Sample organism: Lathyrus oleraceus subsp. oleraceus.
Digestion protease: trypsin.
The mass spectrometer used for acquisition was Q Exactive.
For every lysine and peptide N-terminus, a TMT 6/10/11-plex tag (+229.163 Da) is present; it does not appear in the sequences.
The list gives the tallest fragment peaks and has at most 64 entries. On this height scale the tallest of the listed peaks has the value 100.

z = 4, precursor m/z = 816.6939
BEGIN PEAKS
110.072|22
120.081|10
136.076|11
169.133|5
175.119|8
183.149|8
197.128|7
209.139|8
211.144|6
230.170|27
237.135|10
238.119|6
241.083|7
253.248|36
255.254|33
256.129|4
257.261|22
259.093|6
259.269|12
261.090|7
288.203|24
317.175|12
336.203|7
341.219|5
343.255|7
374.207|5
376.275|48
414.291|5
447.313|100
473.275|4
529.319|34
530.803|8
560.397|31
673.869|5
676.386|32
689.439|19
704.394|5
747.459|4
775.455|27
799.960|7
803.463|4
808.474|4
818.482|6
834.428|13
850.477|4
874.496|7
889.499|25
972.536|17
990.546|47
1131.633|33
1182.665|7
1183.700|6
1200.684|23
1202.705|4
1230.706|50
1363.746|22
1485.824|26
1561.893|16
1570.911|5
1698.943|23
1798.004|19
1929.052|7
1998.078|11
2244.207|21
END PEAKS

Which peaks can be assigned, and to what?
imm H: 110.072
imm F: 120.081
imm Y: 136.076
internal PL-CO: 183.149
internal VH-CO: 209.139
internal PL: 211.144
intact tag: 230.170
internal VH: 237.135
internal EE-H2O: 241.083
internal EE: 259.093
internal ME: 261.090
internal VVH: 336.203
b1: 343.255
internal PLY: 374.207
y1: 376.275
b2: 414.291
y2: 447.313
internal PLYV: 473.275
b3: 529.319
y3: 560.397
b4: 676.386
y4: 689.439
a5: 747.459
b5: 775.455
y5: 818.482
b6: 889.499
b7-H2O: 972.536
b7: 990.546
b9-H2O: 1182.665
b9: 1200.684
b10: 1363.746
b12: 1561.893
b13: 1698.943
b14: 1798.004
b15: 1929.052
b16-H2O: 1998.078
b18: 2244.207

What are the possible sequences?
1. LADFVNTPLYVVHVMSIDAMEEIAK (confident)

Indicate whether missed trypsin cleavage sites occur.
No missed sites.

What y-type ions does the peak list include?
y1, y2, y3, y4 and y5.

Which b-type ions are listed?
b1, b2, b3, b4, b5, b6, b7, b9, b10, b12, b13, b14, b15 and b18.

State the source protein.
Dihydropyrimidinase (KIW84_022329, A0A9D4YAY1, Pisum sativum), residues 606 to 630; number of other genes with the same peptide: 5.